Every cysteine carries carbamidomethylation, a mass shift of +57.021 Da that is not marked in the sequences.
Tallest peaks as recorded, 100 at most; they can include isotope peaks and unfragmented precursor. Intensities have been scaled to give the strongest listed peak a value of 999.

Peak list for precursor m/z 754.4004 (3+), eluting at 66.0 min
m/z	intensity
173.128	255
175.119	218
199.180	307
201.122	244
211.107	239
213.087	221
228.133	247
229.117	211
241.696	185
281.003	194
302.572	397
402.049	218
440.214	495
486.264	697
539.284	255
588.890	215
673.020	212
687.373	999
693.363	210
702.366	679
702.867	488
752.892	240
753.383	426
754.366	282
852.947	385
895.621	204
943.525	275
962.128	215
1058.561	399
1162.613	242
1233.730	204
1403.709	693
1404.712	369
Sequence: [Acetyl]-SVQTVSITPFTDQKPGTSGLR
Chance of being right: 0.90
Modified residues: acetylation on the N-terminus
Chemical formula: C98H161N27O34
Precursor error: +4.2 ppm
Matched intensity: 58%
Bond coverage: 7 of 20
Protein: Phosphoglucomutase (ASPBRDRAFT_26569, A0A1L9UWS2)
Location: 2-22
Neutral mass: 2260.179 Da
Ions assigned: 175.119: y(1) | 201.122: a(2) | 211.107: b(2)-H2O | 228.133: int(VQ) | 229.117: b(2) | 440.214: b(4)-H2O | 539.284: b(5)-H2O | 687.373: y(7) | 693.363: y(13)-H2O++ | 702.366: y(13)++ | 702.867: y(13)++ M+1 | 852.947: y(16)++ | 943.525: y(9) | 1058.561: y(10) | 1403.709: y(13) | 1404.712: y(13) M+1

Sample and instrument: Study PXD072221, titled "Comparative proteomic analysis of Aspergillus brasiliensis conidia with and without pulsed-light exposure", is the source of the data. Taxon: Aspergillus brasiliensis CBS 101740. Conditions of this sample: strain: CBS 101740; material: conidia; treatment: pulsed light; dose: 1.24 J/cm2. The peptides come from proteins digested with trypsin. The mass spectrometer was Q Exactive HF.